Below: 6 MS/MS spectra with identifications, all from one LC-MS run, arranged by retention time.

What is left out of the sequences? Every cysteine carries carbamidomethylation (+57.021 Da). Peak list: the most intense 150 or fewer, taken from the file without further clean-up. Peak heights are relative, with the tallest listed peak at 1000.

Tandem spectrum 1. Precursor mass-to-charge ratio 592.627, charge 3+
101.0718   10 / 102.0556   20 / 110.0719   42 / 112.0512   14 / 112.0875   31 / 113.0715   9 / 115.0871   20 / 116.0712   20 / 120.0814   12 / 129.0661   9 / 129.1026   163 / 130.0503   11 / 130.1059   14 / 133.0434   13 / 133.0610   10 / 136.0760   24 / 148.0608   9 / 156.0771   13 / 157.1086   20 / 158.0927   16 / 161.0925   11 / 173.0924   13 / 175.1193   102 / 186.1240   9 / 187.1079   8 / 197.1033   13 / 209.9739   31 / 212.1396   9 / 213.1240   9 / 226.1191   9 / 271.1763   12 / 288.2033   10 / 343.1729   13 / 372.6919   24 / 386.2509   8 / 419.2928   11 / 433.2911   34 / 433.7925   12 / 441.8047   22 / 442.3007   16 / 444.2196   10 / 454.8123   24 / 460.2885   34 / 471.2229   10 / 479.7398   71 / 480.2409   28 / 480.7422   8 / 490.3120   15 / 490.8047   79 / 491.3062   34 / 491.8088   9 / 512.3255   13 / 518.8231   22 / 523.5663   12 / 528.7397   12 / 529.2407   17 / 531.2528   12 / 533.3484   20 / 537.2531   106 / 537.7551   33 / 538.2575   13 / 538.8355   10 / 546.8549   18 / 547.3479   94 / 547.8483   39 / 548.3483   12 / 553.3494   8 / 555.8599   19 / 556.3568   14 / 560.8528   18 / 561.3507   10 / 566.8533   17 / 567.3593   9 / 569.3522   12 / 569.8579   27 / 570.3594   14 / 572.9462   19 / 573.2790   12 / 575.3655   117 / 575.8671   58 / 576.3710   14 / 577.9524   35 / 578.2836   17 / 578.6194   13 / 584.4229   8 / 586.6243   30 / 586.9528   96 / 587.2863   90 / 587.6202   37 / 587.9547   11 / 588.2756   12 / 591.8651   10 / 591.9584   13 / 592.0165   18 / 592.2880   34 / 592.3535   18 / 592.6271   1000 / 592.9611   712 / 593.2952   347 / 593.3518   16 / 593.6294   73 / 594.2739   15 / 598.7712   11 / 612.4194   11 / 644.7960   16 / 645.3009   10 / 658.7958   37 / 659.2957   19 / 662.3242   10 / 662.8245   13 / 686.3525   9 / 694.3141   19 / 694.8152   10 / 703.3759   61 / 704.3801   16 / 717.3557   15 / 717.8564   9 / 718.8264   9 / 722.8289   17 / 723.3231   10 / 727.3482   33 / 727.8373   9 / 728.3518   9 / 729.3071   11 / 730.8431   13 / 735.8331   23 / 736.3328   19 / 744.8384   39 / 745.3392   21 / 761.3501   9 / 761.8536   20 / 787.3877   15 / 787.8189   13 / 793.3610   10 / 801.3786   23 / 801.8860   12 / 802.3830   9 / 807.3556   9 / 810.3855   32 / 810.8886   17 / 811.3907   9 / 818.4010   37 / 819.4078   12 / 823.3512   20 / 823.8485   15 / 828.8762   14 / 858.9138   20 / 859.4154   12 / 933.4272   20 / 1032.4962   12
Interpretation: RGETSGRVDDNEATIR (confidence 99%)
Monoisotopic mass: 1774.8558 Da; Matched intensity: 66%; Cleavage: one end was not made by the enzyme
What each peak is:
102.06 → immonium E
112.09 → immonium R-NH3
157.11 → y1-H2O
158.09 → y1-NH3
175.12 → y1
186.12 → y3-H2O++
197.10 → b2-NH3
271.18 → y2-NH3
288.20 → y2
343.17 → b3
372.69 → b7++
444.22 → b4
460.29 → y4
471.22 → b9-NH3++
479.74 → b9++
480.24 → b9++ isotope
480.74 → b9++ 2nd isotope
528.74 → b10-NH3++
531.25 → b5
537.25 → b10++
537.76 → b10++ isotope
538.26 → b10++ 2nd isotope
586.62 → precursor-H2O+++
586.95 → precursor-NH3+++
587.29 → precursor-NH3+++ isotope
587.62 → precursor-NH3+++ 2nd isotope
587.95 → precursor-NH3+++ 3rd isotope
588.28 → b6
592.63 → precursor+++
592.96 → precursor+++ isotope
593.30 → precursor+++ 2nd isotope
593.63 → precursor+++ 3rd isotope
594.27 → b11++
658.80 → b12++
659.30 → b12++ isotope
686.35 → y6-NH3
694.31 → b13++
694.82 → b13++ isotope
703.38 → y6
704.38 → y6 isotope
717.36 → y13++
717.86 → y13++ isotope
727.35 → b7-NH3
728.35 → b7-NH3 isotope
735.83 → b14-H2O++
736.33 → b14-H2O++ isotope
744.84 → b14++
745.34 → b14++ isotope
801.38 → b15++
801.89 → b15++ isotope
802.38 → b15++ 2nd isotope
810.39 → y15++
810.89 → y15++ isotope
811.39 → y15++ 2nd isotope
818.40 → y7
819.41 → y7 isotope
933.43 → y8
1032.50 → y9

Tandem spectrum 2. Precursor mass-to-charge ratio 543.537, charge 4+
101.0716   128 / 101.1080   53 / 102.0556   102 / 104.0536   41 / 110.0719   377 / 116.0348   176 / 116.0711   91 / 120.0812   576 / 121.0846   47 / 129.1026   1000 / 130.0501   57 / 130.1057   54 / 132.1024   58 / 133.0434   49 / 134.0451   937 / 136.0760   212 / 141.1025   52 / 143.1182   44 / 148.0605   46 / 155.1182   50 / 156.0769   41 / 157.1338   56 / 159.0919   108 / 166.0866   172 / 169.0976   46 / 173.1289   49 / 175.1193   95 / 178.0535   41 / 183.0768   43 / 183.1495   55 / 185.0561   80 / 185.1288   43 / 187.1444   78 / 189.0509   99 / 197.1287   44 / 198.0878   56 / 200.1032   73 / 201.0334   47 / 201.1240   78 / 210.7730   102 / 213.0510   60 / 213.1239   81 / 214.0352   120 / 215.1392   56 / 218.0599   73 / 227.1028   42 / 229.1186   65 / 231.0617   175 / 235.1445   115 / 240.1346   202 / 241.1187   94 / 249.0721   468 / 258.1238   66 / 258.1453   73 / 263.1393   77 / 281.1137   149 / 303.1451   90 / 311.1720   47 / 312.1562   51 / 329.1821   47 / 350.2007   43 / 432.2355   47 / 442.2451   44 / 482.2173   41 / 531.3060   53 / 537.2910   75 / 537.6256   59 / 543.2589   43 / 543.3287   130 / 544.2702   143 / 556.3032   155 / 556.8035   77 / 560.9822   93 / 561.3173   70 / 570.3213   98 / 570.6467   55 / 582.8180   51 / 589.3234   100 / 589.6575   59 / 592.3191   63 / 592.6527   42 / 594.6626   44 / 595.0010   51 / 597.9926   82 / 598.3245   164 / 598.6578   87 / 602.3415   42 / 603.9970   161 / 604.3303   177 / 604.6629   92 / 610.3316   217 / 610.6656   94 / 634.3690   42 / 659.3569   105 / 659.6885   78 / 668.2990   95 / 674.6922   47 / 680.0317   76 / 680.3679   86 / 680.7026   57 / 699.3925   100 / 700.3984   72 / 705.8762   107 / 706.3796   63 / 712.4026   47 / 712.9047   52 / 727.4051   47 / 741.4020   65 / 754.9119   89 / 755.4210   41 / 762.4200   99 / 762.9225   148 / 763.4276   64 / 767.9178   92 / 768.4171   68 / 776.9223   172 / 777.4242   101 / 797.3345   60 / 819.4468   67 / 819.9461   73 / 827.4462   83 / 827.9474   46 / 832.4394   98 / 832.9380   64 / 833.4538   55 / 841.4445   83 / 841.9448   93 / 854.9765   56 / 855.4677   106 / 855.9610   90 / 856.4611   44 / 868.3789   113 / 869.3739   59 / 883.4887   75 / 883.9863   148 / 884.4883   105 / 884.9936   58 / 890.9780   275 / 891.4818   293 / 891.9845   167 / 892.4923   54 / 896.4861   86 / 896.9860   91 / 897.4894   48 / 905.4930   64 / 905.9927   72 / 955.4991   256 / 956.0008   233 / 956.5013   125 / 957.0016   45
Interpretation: KEAWLAIDRQGRGQVTIDD (confidence 99%)
Monoisotopic mass: 2170.1131 Da; Matched intensity: 28%; Cleavage: one end was not made by the enzyme
What each peak is:
101.07 → immonium Q
101.11 → a1
102.06 → immonium E
116.03 → y1-H2O
134.05 → y1
159.09 → immonium W
231.06 → y2-H2O
240.13 → b2-H2O
241.12 → b2-NH3
249.07 → y2
258.15 → b2
311.17 → b3-H2O
312.16 → b3-NH3
329.18 → b3
350.20 → b6++
442.25 → int AWLA
537.29 → b14+++
537.63 → b14+++ isotope
570.32 → b15+++
604.00 → b16+++
604.33 → b16+++ isotope
604.66 → b16+++ 2nd isotope
610.33 → b5-H2O
680.03 → b18+++
680.37 → b18+++ isotope
680.70 → b18+++ 2nd isotope
699.39 → b6
700.40 → b6 isotope
741.40 → b13++
854.98 → b15++
896.49 → b16-H2O++
896.99 → b16-H2O++ isotope
897.49 → b16-H2O++ 2nd isotope
905.49 → b16++
905.99 → b16++ isotope

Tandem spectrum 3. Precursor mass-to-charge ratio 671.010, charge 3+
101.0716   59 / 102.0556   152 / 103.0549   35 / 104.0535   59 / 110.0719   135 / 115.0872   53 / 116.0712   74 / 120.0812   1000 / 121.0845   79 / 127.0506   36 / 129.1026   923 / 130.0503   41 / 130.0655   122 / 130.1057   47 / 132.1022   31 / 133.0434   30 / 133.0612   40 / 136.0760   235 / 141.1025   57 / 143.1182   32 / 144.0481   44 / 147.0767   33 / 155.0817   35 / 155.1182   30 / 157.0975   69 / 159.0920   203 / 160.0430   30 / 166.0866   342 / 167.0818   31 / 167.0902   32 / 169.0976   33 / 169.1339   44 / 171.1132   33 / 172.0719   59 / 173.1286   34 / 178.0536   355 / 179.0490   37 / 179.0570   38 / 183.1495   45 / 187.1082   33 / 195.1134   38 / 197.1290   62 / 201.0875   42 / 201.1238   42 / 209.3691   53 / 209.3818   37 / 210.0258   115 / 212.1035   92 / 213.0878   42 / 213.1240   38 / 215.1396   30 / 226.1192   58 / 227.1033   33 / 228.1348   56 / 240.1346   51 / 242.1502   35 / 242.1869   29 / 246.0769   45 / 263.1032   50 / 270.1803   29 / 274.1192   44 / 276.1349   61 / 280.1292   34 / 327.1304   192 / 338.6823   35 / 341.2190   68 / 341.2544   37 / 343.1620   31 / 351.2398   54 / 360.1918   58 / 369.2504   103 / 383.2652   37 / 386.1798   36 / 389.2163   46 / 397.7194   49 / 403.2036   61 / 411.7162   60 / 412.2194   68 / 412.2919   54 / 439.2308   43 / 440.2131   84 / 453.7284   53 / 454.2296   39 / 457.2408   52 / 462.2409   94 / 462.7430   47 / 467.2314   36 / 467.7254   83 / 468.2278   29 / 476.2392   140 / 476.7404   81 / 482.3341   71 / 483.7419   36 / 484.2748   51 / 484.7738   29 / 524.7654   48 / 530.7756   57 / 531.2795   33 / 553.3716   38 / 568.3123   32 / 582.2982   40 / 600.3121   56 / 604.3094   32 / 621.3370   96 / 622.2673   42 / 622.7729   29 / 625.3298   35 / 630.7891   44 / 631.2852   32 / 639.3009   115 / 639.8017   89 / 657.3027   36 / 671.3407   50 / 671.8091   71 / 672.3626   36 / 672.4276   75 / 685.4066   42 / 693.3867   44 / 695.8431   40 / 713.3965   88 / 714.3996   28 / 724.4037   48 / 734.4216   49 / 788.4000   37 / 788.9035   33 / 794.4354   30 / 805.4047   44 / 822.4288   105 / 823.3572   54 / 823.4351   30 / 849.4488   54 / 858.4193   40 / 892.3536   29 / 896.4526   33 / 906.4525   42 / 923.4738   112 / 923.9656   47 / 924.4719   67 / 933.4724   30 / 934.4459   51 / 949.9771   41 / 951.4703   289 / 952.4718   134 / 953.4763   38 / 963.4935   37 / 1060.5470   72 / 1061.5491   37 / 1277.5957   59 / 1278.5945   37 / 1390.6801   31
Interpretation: KFRFNEEPNDIKGVGNF (confidence 99%)
Monoisotopic mass: 2009.9959 Da; Matched intensity: 41%; Cleavage: one end was not made by the enzyme
What each peak is:
102.06 → immonium E
120.08 → immonium F
121.08 → immonium F isotope
166.09 → y1
167.09 → y1 isotope
263.10 → y2-NH3
280.13 → y2
327.13 → int PND
338.68 → b5-NH3++
343.16 → int NDI
403.20 → b6-NH3++
411.72 → b6++
440.21 → int PNDI
467.23 → b7-H2O++
467.73 → b7-NH3++
468.23 → b7-NH3++ isotope
476.24 → b7++
476.74 → b7++ isotope
524.77 → b8++
530.78 → y10++
531.28 → y10++ isotope
568.31 → int PNDIK
604.31 → y6-NH3
621.34 → y6
625.33 → int PNDIKG
630.79 → b10-NH3++
631.29 → b10-NH3++ isotope
639.30 → b10++
639.80 → b10++ isotope
693.39 → b5
695.84 → b11++
734.42 → y7
788.40 → b13++
788.90 → b13++ isotope
794.44 → a6
805.40 → b6-NH3
822.43 → b6
823.44 → b6 isotope
849.45 → y8
923.47 → b16++
934.45 → b7-NH3
951.47 → b7
952.47 → b7 isotope
953.48 → b7 2nd isotope
963.49 → y9
1060.55 → y10
1061.55 → y10 isotope
1277.60 → b10
1278.59 → b10 isotope
1390.68 → b11

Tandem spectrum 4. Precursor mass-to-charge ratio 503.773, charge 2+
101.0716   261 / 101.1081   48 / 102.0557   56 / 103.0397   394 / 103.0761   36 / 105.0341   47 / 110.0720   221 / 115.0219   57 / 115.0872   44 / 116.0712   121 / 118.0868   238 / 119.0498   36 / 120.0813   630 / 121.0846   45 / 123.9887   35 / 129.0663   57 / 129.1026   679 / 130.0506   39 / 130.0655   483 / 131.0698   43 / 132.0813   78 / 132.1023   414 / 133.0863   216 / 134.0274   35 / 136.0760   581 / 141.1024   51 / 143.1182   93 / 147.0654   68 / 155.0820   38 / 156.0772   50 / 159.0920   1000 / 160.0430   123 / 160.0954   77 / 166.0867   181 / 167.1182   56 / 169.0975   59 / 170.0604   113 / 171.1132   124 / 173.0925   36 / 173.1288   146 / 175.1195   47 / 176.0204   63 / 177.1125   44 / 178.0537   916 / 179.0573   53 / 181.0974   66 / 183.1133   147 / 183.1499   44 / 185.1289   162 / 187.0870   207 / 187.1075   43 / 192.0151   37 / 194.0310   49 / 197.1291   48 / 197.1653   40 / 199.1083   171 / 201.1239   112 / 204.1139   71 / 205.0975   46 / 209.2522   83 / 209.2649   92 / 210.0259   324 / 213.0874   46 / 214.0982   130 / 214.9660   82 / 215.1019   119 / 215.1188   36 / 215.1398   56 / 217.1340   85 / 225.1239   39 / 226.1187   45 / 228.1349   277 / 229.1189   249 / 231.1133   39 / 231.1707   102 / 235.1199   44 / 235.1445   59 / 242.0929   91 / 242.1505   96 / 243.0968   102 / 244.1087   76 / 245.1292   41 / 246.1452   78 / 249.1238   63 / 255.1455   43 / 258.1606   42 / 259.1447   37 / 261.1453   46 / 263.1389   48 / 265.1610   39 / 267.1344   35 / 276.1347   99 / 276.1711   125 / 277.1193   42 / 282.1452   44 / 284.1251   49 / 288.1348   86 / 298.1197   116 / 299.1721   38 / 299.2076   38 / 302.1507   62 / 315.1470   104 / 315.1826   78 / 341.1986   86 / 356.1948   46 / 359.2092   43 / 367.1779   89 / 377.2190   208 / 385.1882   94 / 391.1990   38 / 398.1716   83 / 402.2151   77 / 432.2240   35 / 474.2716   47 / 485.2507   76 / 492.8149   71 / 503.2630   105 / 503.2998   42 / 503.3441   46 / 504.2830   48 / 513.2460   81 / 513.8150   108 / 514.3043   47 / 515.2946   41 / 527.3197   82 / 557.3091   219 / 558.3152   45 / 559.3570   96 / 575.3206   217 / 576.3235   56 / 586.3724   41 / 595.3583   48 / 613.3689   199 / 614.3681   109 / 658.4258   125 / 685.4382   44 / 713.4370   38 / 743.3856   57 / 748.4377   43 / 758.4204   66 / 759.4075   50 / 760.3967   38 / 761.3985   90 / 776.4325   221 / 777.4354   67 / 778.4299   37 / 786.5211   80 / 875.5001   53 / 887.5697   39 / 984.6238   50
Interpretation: KFTPTWQV (confidence 95%)
Monoisotopic mass: 1005.5284 Da; Matched intensity: 26%; Cleavage: one end was not made by the enzyme
What each peak is:
101.07 → immonium Q
101.11 → a1
118.09 → y1
120.08 → immonium F
121.08 → immonium F isotope
159.09 → immonium W
160.10 → immonium W isotope
228.13 → y2-H2O
229.12 → y2-NH3
246.15 → y2
258.16 → b2-H2O
259.14 → b2-NH3
276.17 → b2
359.21 → b3-H2O
367.18 → int PTW-H2O
377.22 → b3
385.19 → int PTW
432.22 → y3
474.27 → b4
513.25 → int PTWQ
557.31 → b5-H2O
558.32 → b5-H2O isotope
575.32 → b5
576.32 → b5 isotope
743.39 → b6-H2O
761.40 → b6

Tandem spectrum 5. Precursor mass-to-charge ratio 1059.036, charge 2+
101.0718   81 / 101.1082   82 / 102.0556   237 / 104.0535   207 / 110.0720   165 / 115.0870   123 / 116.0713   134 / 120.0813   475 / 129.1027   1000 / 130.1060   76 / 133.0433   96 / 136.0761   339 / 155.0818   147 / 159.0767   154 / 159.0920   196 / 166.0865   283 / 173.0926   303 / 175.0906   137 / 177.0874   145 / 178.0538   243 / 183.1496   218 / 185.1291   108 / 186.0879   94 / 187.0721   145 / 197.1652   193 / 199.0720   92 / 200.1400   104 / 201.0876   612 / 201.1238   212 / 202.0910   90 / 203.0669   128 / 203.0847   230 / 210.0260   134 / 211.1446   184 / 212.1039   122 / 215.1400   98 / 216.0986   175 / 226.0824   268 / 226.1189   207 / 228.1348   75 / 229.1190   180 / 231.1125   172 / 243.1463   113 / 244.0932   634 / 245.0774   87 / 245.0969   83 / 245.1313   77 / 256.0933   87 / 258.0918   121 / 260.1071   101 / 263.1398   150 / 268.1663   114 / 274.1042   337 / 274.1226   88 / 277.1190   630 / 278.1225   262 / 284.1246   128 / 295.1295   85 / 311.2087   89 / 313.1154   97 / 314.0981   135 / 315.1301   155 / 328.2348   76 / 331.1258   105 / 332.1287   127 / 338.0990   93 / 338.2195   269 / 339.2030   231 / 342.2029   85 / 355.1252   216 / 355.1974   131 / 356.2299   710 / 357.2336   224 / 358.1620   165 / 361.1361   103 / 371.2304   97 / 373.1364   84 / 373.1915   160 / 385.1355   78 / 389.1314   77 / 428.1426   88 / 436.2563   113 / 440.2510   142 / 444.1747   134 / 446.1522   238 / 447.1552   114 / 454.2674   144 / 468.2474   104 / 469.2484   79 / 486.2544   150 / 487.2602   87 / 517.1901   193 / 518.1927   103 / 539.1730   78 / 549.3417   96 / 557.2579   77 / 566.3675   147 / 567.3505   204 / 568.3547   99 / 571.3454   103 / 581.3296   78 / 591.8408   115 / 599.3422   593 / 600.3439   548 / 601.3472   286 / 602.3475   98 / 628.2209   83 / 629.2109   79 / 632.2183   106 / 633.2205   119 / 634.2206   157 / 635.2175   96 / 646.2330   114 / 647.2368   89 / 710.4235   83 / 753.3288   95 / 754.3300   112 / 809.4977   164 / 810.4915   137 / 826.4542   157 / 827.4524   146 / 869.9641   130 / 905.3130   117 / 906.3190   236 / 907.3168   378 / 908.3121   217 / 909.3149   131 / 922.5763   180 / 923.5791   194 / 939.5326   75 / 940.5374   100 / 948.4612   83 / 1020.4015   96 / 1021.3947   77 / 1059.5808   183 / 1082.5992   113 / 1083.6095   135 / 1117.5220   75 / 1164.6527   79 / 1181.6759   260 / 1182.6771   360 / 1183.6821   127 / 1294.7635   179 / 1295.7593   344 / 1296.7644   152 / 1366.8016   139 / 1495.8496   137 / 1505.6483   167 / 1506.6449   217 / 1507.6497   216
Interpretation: KNIPLGSVLCVLAENESDAS with an M+1 precursor (confidence 85%); alternatively KNIPLGSVLCVLAEN[Deamidated]ESDAS (confidence 5%)
Deamidation and a 13C precursor both add about 1 Da.
Monoisotopic mass: 2115.0518 Da; Matched intensity: 22%
What each peak is (first sequence):
101.11 → a1
102.06 → immonium E
133.04 → immonium C(cam)
159.08 → y2-H2O
177.09 → y2
226.12 → b2-NH3
243.15 → b2
274.10 → y3-H2O
328.23 → a3
338.22 → b3-H2O
339.20 → b3-NH3
356.23 → b3
357.23 → b3 isotope
361.14 → y4-H2O
436.26 → b4-NH3
549.34 → b5-NH3
566.37 → b5
710.42 → b7
809.50 → b8
922.58 → b9
923.58 → b9 isotope
1082.60 → b10
1083.61 → b10 isotope
1164.65 → b11-NH3
1181.68 → b11
1182.68 → b11 isotope
1183.68 → b11 2nd isotope
1294.76 → b12
1295.76 → b12 isotope
1296.76 → b12 2nd isotope

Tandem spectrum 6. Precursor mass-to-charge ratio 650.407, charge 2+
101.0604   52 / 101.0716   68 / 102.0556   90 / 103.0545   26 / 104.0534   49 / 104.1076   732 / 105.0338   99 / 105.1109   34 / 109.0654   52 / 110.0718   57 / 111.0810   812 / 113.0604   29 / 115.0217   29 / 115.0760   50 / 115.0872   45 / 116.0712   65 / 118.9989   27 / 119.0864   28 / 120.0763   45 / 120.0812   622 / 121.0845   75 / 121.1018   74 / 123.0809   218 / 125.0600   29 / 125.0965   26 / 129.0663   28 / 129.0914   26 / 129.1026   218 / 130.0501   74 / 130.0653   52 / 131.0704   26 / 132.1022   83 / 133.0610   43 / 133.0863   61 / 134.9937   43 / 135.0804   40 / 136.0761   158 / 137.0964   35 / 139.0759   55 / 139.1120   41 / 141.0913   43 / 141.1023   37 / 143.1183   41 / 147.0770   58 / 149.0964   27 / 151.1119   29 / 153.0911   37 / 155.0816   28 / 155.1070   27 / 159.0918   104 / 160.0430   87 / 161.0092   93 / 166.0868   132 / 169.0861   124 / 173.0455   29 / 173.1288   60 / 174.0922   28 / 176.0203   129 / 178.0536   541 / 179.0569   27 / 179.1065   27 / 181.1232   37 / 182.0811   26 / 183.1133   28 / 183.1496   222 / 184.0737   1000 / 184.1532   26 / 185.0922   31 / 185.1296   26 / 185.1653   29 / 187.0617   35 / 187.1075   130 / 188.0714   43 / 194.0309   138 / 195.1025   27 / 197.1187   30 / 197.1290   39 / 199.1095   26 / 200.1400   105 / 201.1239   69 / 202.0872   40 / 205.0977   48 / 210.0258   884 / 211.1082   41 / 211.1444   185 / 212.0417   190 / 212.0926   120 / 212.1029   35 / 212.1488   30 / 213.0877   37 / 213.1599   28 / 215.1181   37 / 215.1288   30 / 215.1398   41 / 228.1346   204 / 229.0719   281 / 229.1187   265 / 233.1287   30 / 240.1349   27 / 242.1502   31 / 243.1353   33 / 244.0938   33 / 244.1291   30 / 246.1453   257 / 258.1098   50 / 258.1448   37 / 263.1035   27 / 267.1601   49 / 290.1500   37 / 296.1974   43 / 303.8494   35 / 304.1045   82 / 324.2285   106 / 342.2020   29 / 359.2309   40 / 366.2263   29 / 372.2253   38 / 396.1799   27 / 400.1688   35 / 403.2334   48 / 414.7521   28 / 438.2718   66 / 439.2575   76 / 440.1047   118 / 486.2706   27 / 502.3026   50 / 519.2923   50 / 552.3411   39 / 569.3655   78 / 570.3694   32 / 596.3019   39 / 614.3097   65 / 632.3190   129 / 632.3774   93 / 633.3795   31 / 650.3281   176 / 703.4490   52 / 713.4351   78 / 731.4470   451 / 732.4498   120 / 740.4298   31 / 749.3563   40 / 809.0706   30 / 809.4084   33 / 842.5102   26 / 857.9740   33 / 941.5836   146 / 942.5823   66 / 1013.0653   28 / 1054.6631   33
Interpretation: KTAAFLVPILNL (confidence 99%)
Monoisotopic mass: 1298.7962 Da; Matched intensity: 21%; Cleavage: one end was not made by the enzyme
What each peak is:
120.08 → immonium F
121.08 → immonium F isotope
132.10 → y1
228.13 → y2-H2O
229.12 → y2-NH3
246.15 → y2
342.20 → y3-NH3
359.23 → y3
366.23 → b7++
372.23 → b4
414.75 → b8++
519.29 → b5
552.34 → y5-NH3
569.37 → y5
570.37 → y5 isotope
632.38 → b6
633.38 → b6 isotope
703.45 → a7
713.44 → b7-H2O
731.45 → b7
732.45 → b7 isotope
941.58 → b9
942.58 → b9 isotope
1054.66 → b10

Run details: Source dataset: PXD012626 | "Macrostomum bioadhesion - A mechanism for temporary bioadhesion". The biological source of the sample is Macrostomum lignano. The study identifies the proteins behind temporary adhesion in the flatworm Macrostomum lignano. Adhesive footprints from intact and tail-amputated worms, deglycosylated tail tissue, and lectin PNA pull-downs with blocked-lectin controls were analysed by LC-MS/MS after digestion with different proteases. Conditions of this sample: strain: DV1; material: tail tissue; extract: deglycosylated. Protease: Lys-N. Instrument: Q Exactive; fragmentation: HCD.